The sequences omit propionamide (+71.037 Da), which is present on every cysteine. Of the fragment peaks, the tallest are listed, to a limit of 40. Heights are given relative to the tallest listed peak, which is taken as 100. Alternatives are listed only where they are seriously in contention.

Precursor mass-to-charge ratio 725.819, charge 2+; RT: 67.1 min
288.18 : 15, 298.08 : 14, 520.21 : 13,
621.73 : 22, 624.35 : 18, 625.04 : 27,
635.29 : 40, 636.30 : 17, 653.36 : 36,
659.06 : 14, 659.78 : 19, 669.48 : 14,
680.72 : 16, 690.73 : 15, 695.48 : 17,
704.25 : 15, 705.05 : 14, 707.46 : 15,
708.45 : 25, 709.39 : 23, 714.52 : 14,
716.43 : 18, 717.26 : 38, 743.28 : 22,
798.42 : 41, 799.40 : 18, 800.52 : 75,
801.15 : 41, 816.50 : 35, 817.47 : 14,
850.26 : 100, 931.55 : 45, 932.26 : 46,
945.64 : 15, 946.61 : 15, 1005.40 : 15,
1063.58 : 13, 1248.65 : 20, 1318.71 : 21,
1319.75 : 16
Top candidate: VYINYYDMNAAN, 90%
Modified residues: none
Molecular formula: C65H91N15O21S
Calculated mass: 1449.6235 Da
Intensity explained: 31%
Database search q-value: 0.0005
From protein: Macrophage migration inhibitory factor (MIF, P14174)
Protein positions: 95-106
Specificity: one end was not made by the enzyme
Residues the ladder does not order: V1-Y5, M8-A11
Peak labels:
- 520.21: y5
- 635.29: y6
- 798.42: y7
- 653.36: b5
- 816.50: b6
- 931.55: b7
- 1318.71: b11
- 717.26: p-H2O^2+
- 799.40: y7 13C
- 817.47: b6 13C
- 1319.75: b11 13C

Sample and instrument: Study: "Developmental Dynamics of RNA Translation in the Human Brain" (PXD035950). Sample organism: Homo sapiens. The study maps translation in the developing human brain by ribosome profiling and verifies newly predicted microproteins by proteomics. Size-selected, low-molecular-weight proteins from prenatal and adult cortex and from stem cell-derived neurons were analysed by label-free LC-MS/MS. Cleavage enzyme: trypsin. Mass spectrometer: LTQ Orbitrap Velos. Fragmentation method: CID. Fragment masses are of low resolution, good to about 0.5 m/z.